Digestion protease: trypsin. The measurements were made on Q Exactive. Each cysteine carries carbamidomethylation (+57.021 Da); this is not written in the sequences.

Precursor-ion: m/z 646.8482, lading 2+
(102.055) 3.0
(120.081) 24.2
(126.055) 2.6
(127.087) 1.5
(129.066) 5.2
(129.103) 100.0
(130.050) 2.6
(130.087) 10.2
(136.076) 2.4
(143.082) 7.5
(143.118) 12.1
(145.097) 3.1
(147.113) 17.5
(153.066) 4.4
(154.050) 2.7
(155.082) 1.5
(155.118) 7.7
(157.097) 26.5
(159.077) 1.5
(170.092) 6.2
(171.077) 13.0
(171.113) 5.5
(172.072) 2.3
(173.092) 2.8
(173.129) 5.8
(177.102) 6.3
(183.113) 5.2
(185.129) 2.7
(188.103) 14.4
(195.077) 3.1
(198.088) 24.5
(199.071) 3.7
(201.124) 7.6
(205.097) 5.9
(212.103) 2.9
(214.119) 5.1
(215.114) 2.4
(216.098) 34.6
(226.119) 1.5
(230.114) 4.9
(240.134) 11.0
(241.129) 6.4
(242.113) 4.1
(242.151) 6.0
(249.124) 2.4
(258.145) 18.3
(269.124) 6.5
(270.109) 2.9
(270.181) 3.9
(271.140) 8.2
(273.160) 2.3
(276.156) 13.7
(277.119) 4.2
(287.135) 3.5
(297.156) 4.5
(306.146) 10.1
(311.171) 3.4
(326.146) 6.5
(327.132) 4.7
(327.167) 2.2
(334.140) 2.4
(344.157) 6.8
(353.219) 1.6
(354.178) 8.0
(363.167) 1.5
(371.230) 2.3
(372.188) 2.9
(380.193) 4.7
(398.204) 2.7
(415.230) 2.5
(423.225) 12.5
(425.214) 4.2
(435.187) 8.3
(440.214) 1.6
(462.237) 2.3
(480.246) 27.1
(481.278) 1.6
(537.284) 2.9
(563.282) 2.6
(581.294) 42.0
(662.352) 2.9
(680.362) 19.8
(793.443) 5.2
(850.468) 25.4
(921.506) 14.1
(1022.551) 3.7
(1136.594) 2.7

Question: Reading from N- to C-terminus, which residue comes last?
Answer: K, that is, lysine.

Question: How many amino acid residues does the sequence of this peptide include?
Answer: 13 residues long.

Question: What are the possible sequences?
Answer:
* GVNTAGLVTGFEK 99%

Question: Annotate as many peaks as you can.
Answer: 147.11: y1; 276.16: y2; 423.23: y3; 480.25: y4; 581.29: y5; 680.36: y6; 793.44: y7; 850.47: y8; 921.51: y9; 1022.55: y10; 1136.59: y11; 157.10: b2; 271.14: b3; 372.19: b4; 130.09: y1-NH3; 258.15: y2-H2O; 462.24: y4-H2O; 563.28: y5-H2O; 662.35: y6-H2O; 354.18: b4-H2O; 425.21: b5-H2O; 129.10: a2; 129.07: internal AG; 143.12: internal GL-CO; 145.10: internal TA-CO; 155.08: internal TA-H2O; 159.08: internal TG; 171.11: internal GL; 173.09: internal TA; 173.13: internal VT-CO; 177.10: internal GF-CO; 183.11: internal VT-H2O; 188.10: internal NT-CO; 198.09: internal NT-H2O; 201.12: internal VT; 205.10: internal GF; 212.10: internal TAG-H2O; 214.12: internal VN; 216.10: internal NT; 230.11: internal TAG; 242.15: internal AGL; 249.12: internal FE-CO; 269.12: internal NTA-H2O; 270.18: internal GLV; 277.12: internal FE; 287.14: internal NTA; 306.15: internal TGF; 334.14: internal GFE; 344.16: internal NTAG; 371.23: internal GLVT; 435.19: internal TGFE; 102.06: imm E; 120.08: imm F

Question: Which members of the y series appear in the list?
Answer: y1, y2, y3, y4, y5, y6, y7, y8, y9, y10 and y11.

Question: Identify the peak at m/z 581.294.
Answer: The peak at m/z 581.294 is the ion y5, which here means the last 5 residues (TGFEK), charge 1+.

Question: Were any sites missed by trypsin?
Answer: The peptide contains none.

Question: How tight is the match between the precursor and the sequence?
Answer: The calculated m/z comes out at 646.8459, for an error of +3.6 ppm.